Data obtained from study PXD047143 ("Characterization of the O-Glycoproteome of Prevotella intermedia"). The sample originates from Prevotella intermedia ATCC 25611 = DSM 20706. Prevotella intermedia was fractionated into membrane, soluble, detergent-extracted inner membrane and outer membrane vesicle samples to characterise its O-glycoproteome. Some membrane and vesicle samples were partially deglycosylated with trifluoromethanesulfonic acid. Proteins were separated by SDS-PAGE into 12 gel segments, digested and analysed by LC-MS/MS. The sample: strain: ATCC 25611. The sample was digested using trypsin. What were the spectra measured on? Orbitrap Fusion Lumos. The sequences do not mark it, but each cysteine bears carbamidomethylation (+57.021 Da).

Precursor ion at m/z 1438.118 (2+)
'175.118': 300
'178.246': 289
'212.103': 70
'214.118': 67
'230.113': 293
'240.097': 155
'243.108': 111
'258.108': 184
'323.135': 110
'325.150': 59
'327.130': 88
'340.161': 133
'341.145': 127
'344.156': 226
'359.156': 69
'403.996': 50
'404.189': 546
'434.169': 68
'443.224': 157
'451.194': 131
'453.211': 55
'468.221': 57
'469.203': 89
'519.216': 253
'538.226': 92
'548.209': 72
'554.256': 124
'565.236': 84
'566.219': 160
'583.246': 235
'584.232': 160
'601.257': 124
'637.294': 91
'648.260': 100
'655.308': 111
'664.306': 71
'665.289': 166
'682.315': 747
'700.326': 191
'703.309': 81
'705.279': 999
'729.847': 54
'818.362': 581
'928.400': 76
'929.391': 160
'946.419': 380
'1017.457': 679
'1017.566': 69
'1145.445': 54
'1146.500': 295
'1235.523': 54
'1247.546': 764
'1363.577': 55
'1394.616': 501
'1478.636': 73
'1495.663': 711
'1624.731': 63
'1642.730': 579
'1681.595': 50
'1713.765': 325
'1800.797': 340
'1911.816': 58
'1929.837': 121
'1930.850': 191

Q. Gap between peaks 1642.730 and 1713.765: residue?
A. The interval measures 71.035 and matches alanine (A), residue mass 71.037.

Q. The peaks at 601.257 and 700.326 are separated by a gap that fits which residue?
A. The gap equals 99.069 and corresponds to valine (V), which has a residue mass of 99.068.

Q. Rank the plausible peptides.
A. EQTQNVMDESAFTFTEAQLGEDNDR [confident, 99%]

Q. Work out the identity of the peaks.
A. y1 175.118, int. NV 214.118, a2 230.113, b2-H2O 240.097, int. QN 243.108, b2 258.108, b3-H2O 341.145, int. TQN 344.156, b3 359.156, y3 404.189, int. TQNV 443.224, b4-H2O 469.203, y4 519.216, b5-H2O 583.246, b5-NH3 584.232, b5 601.257, y5 648.260, b6-H2O 682.315, b6 700.326, y6 705.279, y7 818.362, y8-NH3 929.391, y8 946.419, y9 1017.457, b10-NH3 1145.445, y10 1146.500, y11 1247.546, y12 1394.616, y13-NH3 1478.636, y13 1495.663, y14-H2O 1624.731, y14 1642.730, y15 1713.765, y16 1800.797, b17-H2O 1911.816

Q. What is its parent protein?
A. TonB-dependent receptor (CUC04_01990, A0A2G9IFD4), residues 32 to 56 (not unique: other genes encoding it, 11).

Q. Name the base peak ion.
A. m/z 705.279 corresponds to y6, i.e. the last 6 residues (GEDNDR), charge 1+.

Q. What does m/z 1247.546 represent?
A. Ion y11 is the peak at m/z 1247.546: the last 11 residues (TEAQLGEDNDR), charge 1+.

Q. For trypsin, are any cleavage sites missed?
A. None.